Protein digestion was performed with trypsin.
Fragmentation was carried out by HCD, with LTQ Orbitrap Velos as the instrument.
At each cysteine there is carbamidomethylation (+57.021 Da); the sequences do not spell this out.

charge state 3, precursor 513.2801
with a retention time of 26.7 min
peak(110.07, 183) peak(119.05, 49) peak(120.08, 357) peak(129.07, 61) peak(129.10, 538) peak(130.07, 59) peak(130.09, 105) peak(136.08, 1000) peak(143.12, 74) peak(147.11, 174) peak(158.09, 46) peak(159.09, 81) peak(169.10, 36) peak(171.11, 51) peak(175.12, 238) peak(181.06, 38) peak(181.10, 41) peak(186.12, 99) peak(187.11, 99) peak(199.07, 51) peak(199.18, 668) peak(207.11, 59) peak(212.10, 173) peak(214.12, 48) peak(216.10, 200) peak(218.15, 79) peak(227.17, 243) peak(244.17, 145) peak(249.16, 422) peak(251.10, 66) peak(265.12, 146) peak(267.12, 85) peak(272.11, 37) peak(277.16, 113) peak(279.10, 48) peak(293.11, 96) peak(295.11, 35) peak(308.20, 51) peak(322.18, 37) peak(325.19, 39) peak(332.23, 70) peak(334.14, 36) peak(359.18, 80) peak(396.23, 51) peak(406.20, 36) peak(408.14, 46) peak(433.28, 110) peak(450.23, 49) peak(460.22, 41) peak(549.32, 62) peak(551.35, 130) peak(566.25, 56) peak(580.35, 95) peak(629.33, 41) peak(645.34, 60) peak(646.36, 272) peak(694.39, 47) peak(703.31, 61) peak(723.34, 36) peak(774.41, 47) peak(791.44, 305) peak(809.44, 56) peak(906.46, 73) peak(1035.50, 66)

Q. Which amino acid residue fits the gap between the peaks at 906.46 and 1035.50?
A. Gap: 129.04 | Match: glutamate (E) | Residue mass: 129.04

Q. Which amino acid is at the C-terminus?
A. K, lysine.

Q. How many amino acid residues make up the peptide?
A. Peptide length = 13 residues.

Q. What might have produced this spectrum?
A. IILYEN[+0.9840]PNFTGKK 99%

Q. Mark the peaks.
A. 120.08 (imm F), 129.10 (y1-H2O), 130.09 (y1-NH3), 136.08 (imm Y), 147.11 (y1), 186.12 (int(GK)), 199.18 (a2), 212.10 (int(PN)), 227.17 (b2), 249.16 (int(LY-CO)), 265.12 (int(YE-CO)), 277.16 (int(LY)), 293.11 (int(YE)), 332.23 (y3), 396.23 (y7^2), 406.20 (int(LYE)), 433.28 (y4), 580.35 (y5), 645.34 (int(PNFTGK)), 694.39 (y6), 774.41 (y7-NH3), 791.44 (y7), 906.46 (y8), 1035.50 (y9)

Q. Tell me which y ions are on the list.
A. y1, y3, y4, y5, y6, y7, y8 and y9.